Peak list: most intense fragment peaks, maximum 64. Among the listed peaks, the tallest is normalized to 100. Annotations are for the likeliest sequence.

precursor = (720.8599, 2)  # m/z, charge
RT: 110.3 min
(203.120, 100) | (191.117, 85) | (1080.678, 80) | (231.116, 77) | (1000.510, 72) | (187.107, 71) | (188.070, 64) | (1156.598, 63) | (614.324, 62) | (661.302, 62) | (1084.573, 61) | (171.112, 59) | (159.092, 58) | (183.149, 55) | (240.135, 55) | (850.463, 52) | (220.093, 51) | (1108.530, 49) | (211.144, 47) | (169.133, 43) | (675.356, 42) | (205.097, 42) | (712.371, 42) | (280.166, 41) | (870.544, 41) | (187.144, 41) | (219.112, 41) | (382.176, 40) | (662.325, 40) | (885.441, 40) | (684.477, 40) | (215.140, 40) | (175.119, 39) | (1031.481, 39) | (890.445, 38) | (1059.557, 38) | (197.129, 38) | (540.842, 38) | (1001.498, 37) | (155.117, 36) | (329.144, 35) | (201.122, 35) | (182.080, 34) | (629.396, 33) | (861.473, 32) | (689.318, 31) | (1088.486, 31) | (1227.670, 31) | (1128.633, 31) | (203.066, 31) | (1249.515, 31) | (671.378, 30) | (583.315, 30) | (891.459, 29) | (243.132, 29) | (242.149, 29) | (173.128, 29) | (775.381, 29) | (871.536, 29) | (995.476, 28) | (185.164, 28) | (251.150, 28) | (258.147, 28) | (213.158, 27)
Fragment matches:
220.093,y2
583.315,y5
1059.557,y9
219.112,b2
382.176,b3
995.476,b8
1108.530,b9
203.066,y2-NH3
191.117,a2
Hits:
#1 AFYAELYHIISN: 0.75
#2 another sequence or form: 0.25

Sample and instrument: The sample was sourced from Cricetulus griseus. Conditions of this sample: strain: CHO-K1 (monoclonal antibody producing); material: cells; medium: SFM-II; treatment: temperature shift to 31 °C. The protease here was trypsin. Precursors were fragmented using HCD; instrument: Orbitrap Eclipse.